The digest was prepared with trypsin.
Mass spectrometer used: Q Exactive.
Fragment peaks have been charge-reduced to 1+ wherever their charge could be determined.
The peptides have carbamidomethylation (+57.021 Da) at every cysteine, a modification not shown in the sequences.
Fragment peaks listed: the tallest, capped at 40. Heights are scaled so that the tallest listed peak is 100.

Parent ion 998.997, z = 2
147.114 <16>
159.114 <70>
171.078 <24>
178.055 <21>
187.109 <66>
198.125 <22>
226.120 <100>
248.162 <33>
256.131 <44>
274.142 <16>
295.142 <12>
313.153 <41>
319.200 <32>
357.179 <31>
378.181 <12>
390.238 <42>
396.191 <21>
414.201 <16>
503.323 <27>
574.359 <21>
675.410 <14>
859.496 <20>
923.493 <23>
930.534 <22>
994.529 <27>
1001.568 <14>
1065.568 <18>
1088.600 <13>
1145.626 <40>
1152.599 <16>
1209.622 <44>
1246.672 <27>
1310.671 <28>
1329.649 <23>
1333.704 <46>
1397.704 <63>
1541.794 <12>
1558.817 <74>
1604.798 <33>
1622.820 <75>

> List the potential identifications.
SVSTPQSTGSAATM[Oxidation]TALAATK
Confidence: very high, 99%

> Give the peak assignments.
[(147.114, "y1"), (159.114, "a2"), (187.109, "b2"), (198.125, "internal PQ-CO"), (226.120, "internal PQ"), (248.162, "y2"), (256.131, "b3-H2O"), (274.142, "b3"), (295.142, "internal PQS-H2O"), (313.153, "internal PQS"), (319.200, "y3"), (357.179, "b4-H2O"), (390.238, "y4"), (414.201, "internal STPQ"), (503.323, "y5"), (574.359, "y6"), (675.410, "y7"), (859.496, "y9-CH4SO"), (923.493, "y9"), (930.534, "y10-CH4SO"), (994.529, "y10"), (1001.568, "y11-CH4SO"), (1065.568, "y11"), (1088.600, "y12-CH4SO"), (1145.626, "y13-CH4SO"), (1152.599, "y12"), (1209.622, "y13"), (1246.672, "y14-CH4SO"), (1310.671, "y14"), (1333.704, "y15-CH4SO"), (1397.704, "y15"), (1558.817, "y17-CH4SO"), (1604.798, "y17-H2O"), (1622.820, "y17")]